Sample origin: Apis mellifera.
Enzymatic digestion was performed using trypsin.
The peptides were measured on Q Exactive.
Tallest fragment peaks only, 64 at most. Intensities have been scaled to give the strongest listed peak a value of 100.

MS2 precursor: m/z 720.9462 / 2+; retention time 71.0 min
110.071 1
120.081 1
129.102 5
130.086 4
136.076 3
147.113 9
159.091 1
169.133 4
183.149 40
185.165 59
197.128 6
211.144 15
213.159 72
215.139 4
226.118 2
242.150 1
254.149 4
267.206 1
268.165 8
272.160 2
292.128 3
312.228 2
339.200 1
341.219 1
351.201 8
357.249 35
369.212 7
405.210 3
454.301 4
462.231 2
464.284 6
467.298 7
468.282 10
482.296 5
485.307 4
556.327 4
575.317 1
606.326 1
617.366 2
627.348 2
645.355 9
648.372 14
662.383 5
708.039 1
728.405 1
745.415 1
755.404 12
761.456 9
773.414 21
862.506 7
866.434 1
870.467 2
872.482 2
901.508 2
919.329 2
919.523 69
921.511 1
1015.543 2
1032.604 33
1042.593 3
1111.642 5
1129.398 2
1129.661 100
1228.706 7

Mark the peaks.
147.113 is y1, 357.249 is y3, 485.307 is y4, 648.372 is y5, 761.456 is y6, 862.506 is y7, 919.523 is y8, 1032.604 is y9, 1129.661 is y10, 213.159 is b2, 312.228 is b3, 129.102 is y1-H2O, 130.086 is y1-NH3, 467.298 is y4-H2O, 468.282 is y4-NH3, 901.508 is y8-H2O, 1111.642 is y10-H2O, 556.327 is y10-H2O^2, 185.165 is a2, 169.133 is internal-VP-CO, 183.149 is internal-PL-CO, 197.128 is internal-VP, 211.144 is internal-PL, 215.139 is internal-TL, 226.118 is internal-QP, 254.149 is internal-LGT-H2O, 268.165 is internal-PLG, 272.160 is internal-LGT, 292.128 is internal-YQ, 339.200 is internal-QPI, 369.212 is internal-PLGT, 405.210 is internal-LYQ, 482.296 is internal-PLGTL, 645.355 is internal-PLGTLY, 136.076 is Y immonium

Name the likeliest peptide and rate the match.
LVVPLGTLYQPIK 0.99

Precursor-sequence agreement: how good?
Error in ppm: +1.8 (calculated m/z 720.9449).

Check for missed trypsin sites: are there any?
It has none.

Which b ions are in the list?
b2 and b3.